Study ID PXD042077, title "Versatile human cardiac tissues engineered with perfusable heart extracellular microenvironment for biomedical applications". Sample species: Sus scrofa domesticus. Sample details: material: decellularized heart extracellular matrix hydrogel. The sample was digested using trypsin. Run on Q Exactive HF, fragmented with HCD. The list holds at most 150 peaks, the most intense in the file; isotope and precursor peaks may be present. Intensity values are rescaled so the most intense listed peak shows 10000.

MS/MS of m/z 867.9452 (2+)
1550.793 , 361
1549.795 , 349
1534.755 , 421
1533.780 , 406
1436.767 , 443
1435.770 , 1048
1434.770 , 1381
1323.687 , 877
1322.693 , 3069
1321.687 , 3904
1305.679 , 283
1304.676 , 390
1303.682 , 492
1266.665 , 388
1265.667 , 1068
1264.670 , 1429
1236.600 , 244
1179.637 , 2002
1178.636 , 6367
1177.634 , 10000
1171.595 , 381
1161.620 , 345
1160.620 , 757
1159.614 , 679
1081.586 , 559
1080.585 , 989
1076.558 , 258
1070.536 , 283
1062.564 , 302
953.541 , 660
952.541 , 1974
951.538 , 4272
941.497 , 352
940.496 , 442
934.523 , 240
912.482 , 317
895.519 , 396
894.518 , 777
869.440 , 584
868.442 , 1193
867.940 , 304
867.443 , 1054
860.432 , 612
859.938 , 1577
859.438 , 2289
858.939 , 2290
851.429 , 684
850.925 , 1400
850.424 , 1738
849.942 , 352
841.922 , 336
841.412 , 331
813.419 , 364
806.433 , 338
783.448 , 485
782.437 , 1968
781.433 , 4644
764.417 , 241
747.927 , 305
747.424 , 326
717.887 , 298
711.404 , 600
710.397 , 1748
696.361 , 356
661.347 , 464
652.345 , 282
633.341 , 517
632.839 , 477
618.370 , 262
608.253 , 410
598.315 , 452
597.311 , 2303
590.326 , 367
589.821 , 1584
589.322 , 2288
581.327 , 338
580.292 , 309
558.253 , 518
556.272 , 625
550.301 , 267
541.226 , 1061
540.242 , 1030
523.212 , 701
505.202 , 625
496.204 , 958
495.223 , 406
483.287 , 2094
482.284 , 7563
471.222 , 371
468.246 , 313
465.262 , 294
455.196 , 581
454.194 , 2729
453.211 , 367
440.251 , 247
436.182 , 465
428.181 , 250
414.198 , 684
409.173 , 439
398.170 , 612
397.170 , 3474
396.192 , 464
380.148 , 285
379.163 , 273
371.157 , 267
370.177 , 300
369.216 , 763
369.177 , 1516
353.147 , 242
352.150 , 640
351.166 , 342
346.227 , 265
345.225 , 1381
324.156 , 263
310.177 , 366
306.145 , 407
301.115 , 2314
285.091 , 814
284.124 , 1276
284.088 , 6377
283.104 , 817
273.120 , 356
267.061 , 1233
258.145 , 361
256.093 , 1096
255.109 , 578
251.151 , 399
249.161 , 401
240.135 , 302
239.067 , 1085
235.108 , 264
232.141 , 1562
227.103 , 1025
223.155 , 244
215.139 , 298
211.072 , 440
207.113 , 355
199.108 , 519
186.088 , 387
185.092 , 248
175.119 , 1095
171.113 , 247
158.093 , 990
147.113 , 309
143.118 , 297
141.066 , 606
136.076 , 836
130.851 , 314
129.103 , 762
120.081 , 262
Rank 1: [+57.0215]-QDLGSPEGIALDHLGR - 0.30 or QD[+57.0215]LGSPEGIALDHLGR - 0.05 or something unlisted - 0.65
Ions assigned under the best match:
1177.63  y_11
482.28  y_4
284.09  b_2-NH3
1178.64  y_11 M+1
781.43  y_7
951.54  y_9
1321.69  y_13
397.17  b_3-NH3
1322.69  y_13 M+1
454.19  b_4-NH3
301.12  b_2
597.31  y_5
858.94  precursor-H2O²⁺
859.44  precursor-H2O²⁺ M+1
589.32  y_11²⁺
483.29  y_4 M+1
1179.64  y_11 M+2
952.54  y_9 M+1
782.44  y_7 M+1
710.40  y_6
589.82  y_11²⁺ M+1
859.94  precursor-H2O²⁺ M+2
232.14  y_2
1264.67  y_12
345.23  y_3
1434.77  y_14
284.12  internal PEG
175.12  y_1
1265.67  y_12 M+1
541.23  b_5-NH3
1435.77  y_14 M+1
540.24  b_5-H2O
227.10  internal PE
158.09  a_1
1080.59  y_10
1323.69  y_13 M+2
283.10  b_2-H2O
285.09  b_2-NH3 M+1
894.52  y_8
1160.62  y_11-H2O M+1
414.20  b_3
1159.61  y_11-H2O
953.54  y_9 M+2
860.43  precursor-H2O²⁺ M+3
398.17  b_3-NH3 M+1
711.40  y_6 M+1
455.20  b_4-NH3 M+1
1081.59  y_10 M+1
199.11  internal PE-CO
558.25  b_5
633.34  y_12²⁺ M+1
1303.68  y_13-H2O
632.84  y_12²⁺
396.19  b_3-H2O
661.35  y_13²⁺
598.32  y_5 M+1
1436.77  y_14 M+2
251.15  internal HL
895.52  y_8 M+1
1304.68  y_13-H2O M+1
1266.67  y_12 M+2
186.09  b_1
471.22  b_4
590.33  y_11²⁺ M+2
453.21  b_4-H2O
258.15  internal LGS
1550.79  y_15 M+1
273.12  a_2
1549.80  y_15
1161.62  y_11-H2O M+2
581.33  internal PEGIAL
468.25  internal PEGIA
867.94  precursor²⁺
240.14  internal LGS-H2O
1062.56  y_10-H2O
717.89  y_14²⁺
143.12  internal LG-CO
465.26  y_4-NH3
1305.68  y_13-H2O M+2
652.35  y_13-H2O²⁺
371.16  internal GSPE
346.23  y_3 M+1
185.09  internal SP
171.11  internal LG
223.16  internal HL-CO